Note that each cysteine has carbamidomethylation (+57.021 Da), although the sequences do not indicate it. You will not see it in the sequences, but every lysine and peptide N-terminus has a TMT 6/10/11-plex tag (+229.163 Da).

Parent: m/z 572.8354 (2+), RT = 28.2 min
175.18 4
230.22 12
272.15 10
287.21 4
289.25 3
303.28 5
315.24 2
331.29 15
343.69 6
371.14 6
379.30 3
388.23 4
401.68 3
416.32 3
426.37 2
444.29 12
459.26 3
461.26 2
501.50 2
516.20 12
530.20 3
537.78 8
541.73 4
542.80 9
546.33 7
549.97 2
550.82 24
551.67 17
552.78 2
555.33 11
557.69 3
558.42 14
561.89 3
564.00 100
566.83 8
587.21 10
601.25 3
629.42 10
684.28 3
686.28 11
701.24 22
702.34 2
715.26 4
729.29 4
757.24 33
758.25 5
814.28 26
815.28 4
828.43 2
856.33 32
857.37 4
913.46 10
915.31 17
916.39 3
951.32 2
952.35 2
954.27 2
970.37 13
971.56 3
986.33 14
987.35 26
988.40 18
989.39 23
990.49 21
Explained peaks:
175.18: y1
289.25: y3
388.23: y4
459.26: y5
230.22: y5++
516.20: y6
587.21: y7
701.24: y8
814.28: y9
331.29: b1
444.29: b2
558.42: b3
629.42: b4
686.28: b5
757.24: b6
856.33: b7
913.46: b8
970.37: b9
272.15: y3-NH3
371.14: y4-NH3
684.28: y8-NH3
426.37: b2-H2O
952.35: b9-H2O
416.32: a2
530.20: a3
601.25: a4
729.29: a6
828.43: a7
564.00: prec-H2O++
702.34: y8 isotope
758.25: b6 isotope
815.28: y9 isotope
857.37: b7 isotope
971.56: b9 isotope
Proposed peptide: TLNAGAVGGR (confidence 99%)
PTMs: only the fixed ones; Share of listed intensity explained: 61%; Cleavages seen: 9 of 9; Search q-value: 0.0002; Species: Mus musculus; Observed mass: 1143.656 Da; Order not fixed by the main ion series: none

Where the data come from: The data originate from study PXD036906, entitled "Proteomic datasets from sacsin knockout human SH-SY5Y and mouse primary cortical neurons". organism=Mus musculus. The study asks how loss of sacsin, the protein mutated in the inherited cerebellar ataxia ARSACS, causes cellular deficits. Sacsin knockout and wild type human SH-SY5Y cells and mouse primary cortical neurons were profiled by proteome, phosphoproteome, kinome and surfaceome analyses. The single run here is a TMT-multiplexed primary neuron proteome search result that combines both genotypes. The digest was prepared with trypsin. Acquired with CID fragmentation. Fragments were measured at unit resolution, so match them within 0.5 m/z.